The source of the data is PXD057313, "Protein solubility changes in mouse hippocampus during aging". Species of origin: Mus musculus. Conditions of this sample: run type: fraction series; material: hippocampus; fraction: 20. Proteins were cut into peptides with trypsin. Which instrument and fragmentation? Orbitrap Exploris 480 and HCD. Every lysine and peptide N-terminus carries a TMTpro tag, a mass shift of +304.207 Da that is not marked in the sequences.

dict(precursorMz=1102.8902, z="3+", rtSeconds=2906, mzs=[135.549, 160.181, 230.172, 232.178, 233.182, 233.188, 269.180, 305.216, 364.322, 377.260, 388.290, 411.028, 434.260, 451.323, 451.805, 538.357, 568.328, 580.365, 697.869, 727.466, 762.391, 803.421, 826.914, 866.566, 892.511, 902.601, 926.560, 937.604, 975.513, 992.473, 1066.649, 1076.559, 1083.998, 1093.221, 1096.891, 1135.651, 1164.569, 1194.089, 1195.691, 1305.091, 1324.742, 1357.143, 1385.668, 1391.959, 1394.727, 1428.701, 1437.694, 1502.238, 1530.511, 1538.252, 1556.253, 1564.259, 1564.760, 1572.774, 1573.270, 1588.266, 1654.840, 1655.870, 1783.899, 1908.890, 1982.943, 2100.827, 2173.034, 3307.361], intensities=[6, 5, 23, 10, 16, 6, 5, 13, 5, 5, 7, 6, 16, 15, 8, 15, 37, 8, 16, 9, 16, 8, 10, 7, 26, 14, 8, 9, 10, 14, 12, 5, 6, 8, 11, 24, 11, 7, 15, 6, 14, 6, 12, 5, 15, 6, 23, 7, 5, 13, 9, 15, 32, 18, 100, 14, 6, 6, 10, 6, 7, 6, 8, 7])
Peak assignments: y1 +K 451.323 | y2 +S 538.357 | y5 +PQE 892.511 | y7 +RS 1135.651 | y7++ 568.328 | y10 +GSD 1394.727 | y10++ 697.869 | y11++ +E 762.391 | y12++ +E 826.914 | y16 1982.943 | b1 +E 434.260 | b2 +K 866.566 | b3 +A 937.604 | b4 +E 1066.649 | b5 +E 1195.691 | b6 +E 1324.742 | b11 1783.899 | b16++ 1164.569 | y15-NH3 1908.890 | y21-NH3++ 1428.701 | prec-H2O+++ 1096.891 | whole tag 305.216
ID: EKAEEEGGSEEEGSDRSPQESK
Confidence: 99%
Mods: only the fixed ones | Molecular formula: C117[13C]21H223N31[15N]6O55 | Monoisotopic mass: 3305.6317 Da | Precursor error: +5.2 ppm | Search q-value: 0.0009 | From protein: Neurofilament medium polypeptide (Nefm, P08553) | Position in protein: 707-728 | Measured neutral mass: 3305.649 Da